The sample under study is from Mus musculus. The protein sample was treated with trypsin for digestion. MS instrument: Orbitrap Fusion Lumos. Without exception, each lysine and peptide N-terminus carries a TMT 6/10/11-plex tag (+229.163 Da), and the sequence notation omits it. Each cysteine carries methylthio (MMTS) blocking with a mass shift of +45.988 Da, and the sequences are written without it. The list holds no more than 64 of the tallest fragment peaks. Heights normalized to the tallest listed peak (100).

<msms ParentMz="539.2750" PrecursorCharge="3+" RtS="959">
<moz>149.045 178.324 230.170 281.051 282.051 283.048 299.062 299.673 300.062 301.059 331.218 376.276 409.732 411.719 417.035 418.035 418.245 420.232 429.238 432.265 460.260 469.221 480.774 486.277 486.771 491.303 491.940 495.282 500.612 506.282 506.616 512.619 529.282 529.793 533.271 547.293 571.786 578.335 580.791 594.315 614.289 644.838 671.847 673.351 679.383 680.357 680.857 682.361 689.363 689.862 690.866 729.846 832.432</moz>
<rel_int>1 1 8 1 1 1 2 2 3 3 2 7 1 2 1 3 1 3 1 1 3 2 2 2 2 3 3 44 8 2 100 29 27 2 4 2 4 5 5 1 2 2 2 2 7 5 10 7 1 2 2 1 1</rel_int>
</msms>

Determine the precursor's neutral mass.
1614.803 Da, the result of (m/z minus 1.00728) times 3.

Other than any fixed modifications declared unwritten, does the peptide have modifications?
Yes. Mods: phosphorylation on S3.

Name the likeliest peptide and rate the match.
#1 TES(ph)PGRTSDK - near certain, 99%

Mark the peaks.
376.276 (y1); 491.303 (y2); 578.335 (y3); 679.383 (y4); 418.245 (y5(2+)); 495.282 (y7(2+)); 331.218 (b1); 460.260 (b2); 469.221 (b6(2+)); 409.732 (y5-NH3(2+)); 486.277 (y7-H2O(2+)); 486.771 (y7-NH3(2+)); 529.793 (y8-H3PO4(2+)); 594.315 (y9-H3PO4(2+)); 529.282 (b3-H3PO4); 420.232 (b6-H3PO4(2+)); 571.786 (b9-H3PO4(2+)); 432.265 (a2); 506.616 (p-H3PO4(3+)); 533.271 (p-H2O(3+)); 614.289 (internal-PGRTSD); 230.170 (cleaved tag)